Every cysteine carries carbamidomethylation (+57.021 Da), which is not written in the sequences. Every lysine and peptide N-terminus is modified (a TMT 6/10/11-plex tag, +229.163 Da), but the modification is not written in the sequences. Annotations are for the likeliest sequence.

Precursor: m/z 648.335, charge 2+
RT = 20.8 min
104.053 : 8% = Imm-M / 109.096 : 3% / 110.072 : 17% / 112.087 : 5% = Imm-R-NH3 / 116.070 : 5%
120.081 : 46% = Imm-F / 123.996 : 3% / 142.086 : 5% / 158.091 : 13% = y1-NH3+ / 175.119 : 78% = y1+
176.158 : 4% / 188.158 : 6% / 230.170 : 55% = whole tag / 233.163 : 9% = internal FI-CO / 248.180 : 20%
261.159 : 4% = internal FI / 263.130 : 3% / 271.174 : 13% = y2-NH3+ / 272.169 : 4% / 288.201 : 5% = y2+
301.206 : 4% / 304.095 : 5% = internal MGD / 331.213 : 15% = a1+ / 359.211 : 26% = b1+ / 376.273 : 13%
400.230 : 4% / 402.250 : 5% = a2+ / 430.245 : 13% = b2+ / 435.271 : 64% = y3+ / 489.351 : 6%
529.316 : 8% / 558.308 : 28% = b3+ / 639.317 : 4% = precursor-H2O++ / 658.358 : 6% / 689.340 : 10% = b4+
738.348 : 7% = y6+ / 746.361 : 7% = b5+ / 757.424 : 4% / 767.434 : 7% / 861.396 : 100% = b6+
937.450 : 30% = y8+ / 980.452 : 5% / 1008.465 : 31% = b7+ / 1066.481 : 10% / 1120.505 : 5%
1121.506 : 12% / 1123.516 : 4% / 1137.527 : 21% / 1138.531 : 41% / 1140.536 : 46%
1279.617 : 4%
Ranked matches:
1. EAQMGDFIR: very high
Chemical formula: C53[13C]4H91N14[15N]O17S
Theoretical neutral mass: 1294.6543 Da
Matched intensity: 68%
Bond coverage: 8 of 8
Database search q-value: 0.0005
Protein match: peptidylprolyl isomerase (FKBP10, A0A8V0ZPD8)
Location: 41-49
Protein's organism: Gallus gallus
Precursor neutral mass: 1294.655 Da

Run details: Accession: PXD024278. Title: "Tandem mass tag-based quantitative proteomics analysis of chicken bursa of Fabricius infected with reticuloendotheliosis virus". The sample analysed here came from Gallus gallus. Recorded for this sample: strain: specific-pathogen-free chicken; material: bursa of Fabricius; fraction: 8. Cleavage enzyme: trypsin. The spectra come from Q Exactive Plus, and fragmentation was by HCD.